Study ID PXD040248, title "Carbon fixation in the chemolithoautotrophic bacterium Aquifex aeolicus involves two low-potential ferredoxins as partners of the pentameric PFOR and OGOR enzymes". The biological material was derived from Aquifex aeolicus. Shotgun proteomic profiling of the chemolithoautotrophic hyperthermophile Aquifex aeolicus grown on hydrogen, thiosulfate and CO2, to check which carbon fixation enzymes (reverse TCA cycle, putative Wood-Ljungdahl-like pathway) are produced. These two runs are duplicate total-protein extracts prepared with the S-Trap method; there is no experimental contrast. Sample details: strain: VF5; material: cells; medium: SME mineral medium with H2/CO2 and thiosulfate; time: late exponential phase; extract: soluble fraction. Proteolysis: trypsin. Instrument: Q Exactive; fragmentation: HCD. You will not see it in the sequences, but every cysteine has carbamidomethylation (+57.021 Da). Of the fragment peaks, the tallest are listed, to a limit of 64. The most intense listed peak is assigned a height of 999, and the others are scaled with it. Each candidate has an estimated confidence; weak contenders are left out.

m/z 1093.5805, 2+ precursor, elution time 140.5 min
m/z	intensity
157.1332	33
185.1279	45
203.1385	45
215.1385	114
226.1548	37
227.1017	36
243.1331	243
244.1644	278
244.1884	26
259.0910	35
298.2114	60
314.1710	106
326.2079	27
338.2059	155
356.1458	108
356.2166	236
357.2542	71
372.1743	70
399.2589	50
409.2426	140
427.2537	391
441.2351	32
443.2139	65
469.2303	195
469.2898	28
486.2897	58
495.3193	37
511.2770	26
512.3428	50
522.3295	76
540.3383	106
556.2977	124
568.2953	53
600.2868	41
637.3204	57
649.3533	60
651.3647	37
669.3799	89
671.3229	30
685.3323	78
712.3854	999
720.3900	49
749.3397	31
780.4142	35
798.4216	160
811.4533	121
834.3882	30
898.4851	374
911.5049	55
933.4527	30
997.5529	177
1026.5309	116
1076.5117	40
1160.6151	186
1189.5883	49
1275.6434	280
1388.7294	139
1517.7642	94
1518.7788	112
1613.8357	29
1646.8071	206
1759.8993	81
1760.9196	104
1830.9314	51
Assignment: ELLAIEELDYVSVPEELPK
Probability correct: 99%
Modified residues: none
Molecular formula: C100H160N20O34
Monoisotopic mass: 2185.1406 Da
Matched intensity: 85%
Cleavages seen: 14 of 18
Source protein: UvrABC system protein B (uvrB, O67708)
Residues: 597-615
Neutral mass: 2185.146 Da
Residues the ladder does not order: E1-L2, P14-E15, E16-L17, P18-K19
Assignments: y6 = 712.3854 | b4 = 427.2537 | y8 = 898.4851 | y11 = 1275.6434 | y2 = 244.1644 | b2 = 243.1331 | b3 = 356.2166 | y14 = 1646.8071 | int. PEEL = 469.2303 | y10 = 1160.6151 | y9 = 997.5529 | b7 = 798.4216 | b3-H2O = 338.2059 | b4-H2O = 409.2426 | y12 = 1388.7294 | y7 = 811.4533 | b9 = 1026.5309 | a2 = 215.1385 | y13 M+1 = 1518.7788 | int. PEE = 356.1458 | int. AIE = 314.1710 | b5 = 540.3383 | y13 = 1517.7642 | b6 = 669.3799 | y15 = 1759.8993 | b5-H2O = 522.3295 | int. IEE = 372.1743 | int. AIEE = 443.2139 | int. LLA = 298.2114 | y4 = 486.2897 | b8 = 911.5049 | y16 = 1830.9314 | a5 = 512.3428 | a4 = 399.2589 | b10 = 1189.5883 | int. LA = 185.1279 | y2-H2O = 226.1548 | b6-H2O = 651.3647 | int. PE = 227.1017 | int. EE = 259.0910 | b7-H2O = 780.4142 | int. LA-CO = 157.1332